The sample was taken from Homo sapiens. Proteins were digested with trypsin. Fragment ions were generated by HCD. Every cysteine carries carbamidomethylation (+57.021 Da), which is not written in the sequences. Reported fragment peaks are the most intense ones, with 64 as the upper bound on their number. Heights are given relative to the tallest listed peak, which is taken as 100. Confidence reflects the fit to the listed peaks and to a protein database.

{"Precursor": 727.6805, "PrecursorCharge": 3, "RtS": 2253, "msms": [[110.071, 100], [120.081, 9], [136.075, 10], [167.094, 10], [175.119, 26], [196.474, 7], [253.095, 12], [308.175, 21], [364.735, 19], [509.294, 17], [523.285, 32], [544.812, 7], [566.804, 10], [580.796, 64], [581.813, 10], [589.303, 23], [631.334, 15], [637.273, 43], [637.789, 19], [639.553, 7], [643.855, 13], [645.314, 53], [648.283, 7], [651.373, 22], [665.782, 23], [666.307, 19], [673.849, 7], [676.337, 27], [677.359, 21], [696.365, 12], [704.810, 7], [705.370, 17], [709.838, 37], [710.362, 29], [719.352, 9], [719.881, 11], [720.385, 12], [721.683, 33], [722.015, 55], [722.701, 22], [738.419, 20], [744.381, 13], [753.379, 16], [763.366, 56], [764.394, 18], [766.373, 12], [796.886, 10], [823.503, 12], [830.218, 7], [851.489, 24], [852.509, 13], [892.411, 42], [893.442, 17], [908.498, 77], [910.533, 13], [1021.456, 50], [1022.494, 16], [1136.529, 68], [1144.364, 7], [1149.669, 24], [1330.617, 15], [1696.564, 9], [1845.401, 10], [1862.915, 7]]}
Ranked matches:
#1 RSFFISLGHDEESSGTGAQR (99%)
Mods: none
Error: -2.3 ppm
Explained intensity: 55%
Bond coverage: 9 of 19
Source protein: N-fatty-acyl-amino acid synthase/hydrolase PM20D1 (PM20D1, Q6GTS8)
Location: 181-200
Organism: Homo sapiens
Peak labels:
* 110.07 = imm(H)
* 120.08 = imm(F)
* 175.12 = y1
* 253.10 = HD internal
* 523.29 = b9++
* 580.80 = b10++
* 589.30 = y6
* 637.27 = y12++
* 645.31 = b11++
* 665.78 = y13++
* 676.34 = y7
* 709.84 = b12++
* 720.39 = b6-H2O
* 721.68 = prec-H2O+++
* 722.02 = prec-NH3+++
* 763.37 = y8
* 851.49 = b7
* 892.41 = y9
* 908.50 = b8
* 1021.46 = y10